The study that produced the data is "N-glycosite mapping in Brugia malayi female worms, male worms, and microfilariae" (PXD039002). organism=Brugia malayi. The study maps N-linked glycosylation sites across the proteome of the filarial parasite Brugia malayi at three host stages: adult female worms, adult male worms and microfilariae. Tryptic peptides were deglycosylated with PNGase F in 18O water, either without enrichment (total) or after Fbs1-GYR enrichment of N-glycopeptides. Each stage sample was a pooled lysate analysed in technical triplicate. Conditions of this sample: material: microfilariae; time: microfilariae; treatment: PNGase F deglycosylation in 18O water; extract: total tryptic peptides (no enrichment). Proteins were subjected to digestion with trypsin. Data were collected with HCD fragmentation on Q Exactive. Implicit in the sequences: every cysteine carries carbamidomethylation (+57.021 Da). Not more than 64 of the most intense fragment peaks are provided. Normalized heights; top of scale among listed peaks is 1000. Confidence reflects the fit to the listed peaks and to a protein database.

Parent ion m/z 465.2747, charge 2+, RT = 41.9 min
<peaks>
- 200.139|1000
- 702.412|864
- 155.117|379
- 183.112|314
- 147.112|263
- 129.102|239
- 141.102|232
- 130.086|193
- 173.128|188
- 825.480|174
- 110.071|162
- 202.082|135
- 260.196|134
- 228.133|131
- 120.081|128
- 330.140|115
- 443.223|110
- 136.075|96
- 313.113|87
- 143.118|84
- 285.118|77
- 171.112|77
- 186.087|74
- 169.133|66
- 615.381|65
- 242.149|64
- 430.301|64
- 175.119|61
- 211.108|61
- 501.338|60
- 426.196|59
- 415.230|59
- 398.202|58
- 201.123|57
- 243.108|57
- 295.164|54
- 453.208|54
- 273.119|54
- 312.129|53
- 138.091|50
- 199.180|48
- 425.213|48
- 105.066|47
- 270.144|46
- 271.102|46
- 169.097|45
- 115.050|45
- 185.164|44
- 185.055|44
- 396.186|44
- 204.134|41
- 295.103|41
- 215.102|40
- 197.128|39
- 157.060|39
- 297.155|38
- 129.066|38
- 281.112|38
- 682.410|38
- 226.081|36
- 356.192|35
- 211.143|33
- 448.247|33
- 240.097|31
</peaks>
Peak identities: y1 (147.112), y2 (260.196), y4 (430.301), y5 (501.338), y6 (615.381), y7 (702.412), b2 (228.133), y1-H2O (129.102), y1-NH3 (130.086), b2-NH3 (211.108), b3-H2O (297.155), a2 (200.139), internal-AGL (242.149), internal-NAG (243.108), internal-SNA (273.119), internal-SNAG (330.140), internal-NAGL (356.192)
Putative IDs:
1) NISNAGLIK, probability 99%
Modified residues: none
Formula: C40H72N12O13
Calculated monoisotopic mass: 928.5342 Da
Mass error: +0.7 ppm
Intensity explained: 48%
Bond coverage: 6 of 8
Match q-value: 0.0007
Protein match: Bm4088 (Bm4088, A0A0H5S167)
Protein's organism: Brugia malayi
Order taken from the database: N1-I2, G6-L7